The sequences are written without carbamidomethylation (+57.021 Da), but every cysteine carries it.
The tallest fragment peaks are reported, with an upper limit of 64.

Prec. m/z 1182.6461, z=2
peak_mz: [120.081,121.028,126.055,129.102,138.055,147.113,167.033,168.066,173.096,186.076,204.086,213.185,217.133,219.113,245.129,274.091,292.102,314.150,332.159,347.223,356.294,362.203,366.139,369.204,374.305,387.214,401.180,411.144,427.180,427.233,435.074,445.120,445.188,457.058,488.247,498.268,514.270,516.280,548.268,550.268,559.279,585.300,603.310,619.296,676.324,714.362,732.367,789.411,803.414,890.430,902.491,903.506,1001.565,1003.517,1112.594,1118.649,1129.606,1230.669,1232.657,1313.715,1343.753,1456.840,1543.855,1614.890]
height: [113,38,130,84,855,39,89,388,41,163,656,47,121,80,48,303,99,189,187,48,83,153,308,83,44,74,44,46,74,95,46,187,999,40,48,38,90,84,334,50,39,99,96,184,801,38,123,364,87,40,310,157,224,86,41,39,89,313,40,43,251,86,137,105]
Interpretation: AFSPFSIASLLTQVLLGAGENTK [near certain, 99%]
Modifications: none
Precursor error: +1.7 ppm
Protein match: Plasma protease C1 inhibitor (SERPING1, P05155)
Protein positions: 168-190
Organism: Homo sapiens
Cleavage: one end was not made by the enzyme
Fragment ions:
- 120.081: imm F
- 129.102: y1-H2O
- 147.113: y1
- 219.113: b2
- 314.150: int(FSP-H2O)
- 332.159: int(FSP)
- 362.203: y3
- 516.280: int(PFSIA)
- 548.268: y5
- 550.268: b5
- 603.310: int(PFSIAS)
- 619.296: y6
- 676.324: y7
- 732.367: b7-H2O
- 789.411: y8
- 803.414: b8-H2O
- 890.430: b9-H2O
- 902.491: y9
- 1001.565: y10
- 1003.517: b10-H2O
- 1112.594: y11-NH3
- 1129.606: y11
- 1230.669: y12
- 1343.753: y13
- 1456.840: y14
- 1543.855: y15
- 1614.890: y16

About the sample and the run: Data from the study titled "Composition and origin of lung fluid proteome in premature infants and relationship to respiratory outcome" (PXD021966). The biological material was derived from Homo sapiens. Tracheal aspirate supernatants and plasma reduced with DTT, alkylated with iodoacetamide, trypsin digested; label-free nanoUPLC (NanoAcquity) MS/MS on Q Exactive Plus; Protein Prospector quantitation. Sample details: material: blood plasma; clinical group: intubated premature infant with lung injury. The peptides result from digestion with trypsin. Peptide fragmentation: HCD.